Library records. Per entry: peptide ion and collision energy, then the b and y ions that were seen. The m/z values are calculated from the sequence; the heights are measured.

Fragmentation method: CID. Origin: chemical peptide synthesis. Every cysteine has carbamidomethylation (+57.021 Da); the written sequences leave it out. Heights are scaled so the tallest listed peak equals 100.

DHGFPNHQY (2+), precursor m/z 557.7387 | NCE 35
182.08 4 y1
253.09 40 b2
310.11 28 b3
403.17 11 b7++
447.20 9 y3
457.18 49 b4
467.20 100 b8++
500.23 40 y8++
658.29 83 y5
668.28 6 b6
805.34 43 b7
862.38 60 y7
933.40 4 b8

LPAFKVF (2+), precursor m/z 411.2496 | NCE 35
166.09 3 y1
211.14 7 b2
282.18 1 b3
306.18 1 y5++
354.71 100 y6++
393.25 2 y3
540.32 4 y4
611.36 21 y5
656.41 4 b6
708.41 9 y6

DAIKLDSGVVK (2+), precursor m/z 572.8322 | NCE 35
187.07 6 b2
245.16 3 y5++
246.18 13 y2
271.17 3 b5++
300.16 13 b3
302.67 3 y6++
328.68 3 b6++
345.25 4 y3
359.21 3 y7++
400.71 2 b8++
402.27 6 y4
423.26 50 y8++
428.25 8 b4
450.25 5 b9++
479.80 50 y9++
489.30 66 y5
499.78 3 b10++
515.32 45 y10++
541.33 31 b5
604.33 40 y6
656.36 39 b6
717.41 100 y7
743.39 3 b7
800.41 4 b8
845.51 58 y8
899.48 17 b9
958.59 4 y9
998.55 13 b10